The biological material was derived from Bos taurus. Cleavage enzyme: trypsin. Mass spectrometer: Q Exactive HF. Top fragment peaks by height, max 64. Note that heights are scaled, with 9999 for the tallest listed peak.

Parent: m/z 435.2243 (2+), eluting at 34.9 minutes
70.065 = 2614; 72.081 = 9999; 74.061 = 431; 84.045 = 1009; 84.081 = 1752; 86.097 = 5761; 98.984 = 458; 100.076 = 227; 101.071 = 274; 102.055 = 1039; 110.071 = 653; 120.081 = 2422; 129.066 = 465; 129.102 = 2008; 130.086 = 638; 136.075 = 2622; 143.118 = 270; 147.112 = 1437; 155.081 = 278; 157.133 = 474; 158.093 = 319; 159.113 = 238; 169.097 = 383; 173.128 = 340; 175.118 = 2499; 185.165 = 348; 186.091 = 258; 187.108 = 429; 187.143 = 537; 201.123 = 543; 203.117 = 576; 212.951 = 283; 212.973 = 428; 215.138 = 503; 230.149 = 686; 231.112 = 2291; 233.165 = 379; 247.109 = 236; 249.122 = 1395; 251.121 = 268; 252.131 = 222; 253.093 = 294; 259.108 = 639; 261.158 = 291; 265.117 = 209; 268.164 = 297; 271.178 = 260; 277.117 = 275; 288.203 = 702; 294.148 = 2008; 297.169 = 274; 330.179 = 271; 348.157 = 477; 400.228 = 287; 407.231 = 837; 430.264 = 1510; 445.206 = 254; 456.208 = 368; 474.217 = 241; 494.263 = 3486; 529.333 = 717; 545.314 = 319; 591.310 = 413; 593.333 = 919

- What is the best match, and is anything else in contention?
  EFVSIM[Oxidation]K (confident)

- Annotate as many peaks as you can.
  72.081: immonium V, 84.045: immonium E-H2O, 84.081: immonium K-NH3, 86.097: immonium L/I, 102.055: a(1), 120.081: immonium F, 129.102: y(1)-H2O, 130.086: y(1)-NH3, 147.112: y(1), 159.113: int VS-CO, 169.097: int VS-H2O, 173.128: int SI-CO, 187.108: int VS, 201.123: int SI, 230.149: y(2)-CH4SO, 249.122: a(2), 259.108: b(2)-H2O, 277.117: b(2), 294.148: y(2), 297.169: y(5) 2+, 348.157: int SIM[Oxidation], 407.231: y(3), 430.264: y(4)-CH4SO, 445.206: b(4)-H2O, 494.263: y(4), 529.333: y(5)-CH4SO, 593.333: y(5)

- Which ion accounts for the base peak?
  That peak, m/z 72.081, is immonium V: the immonium ion of valine.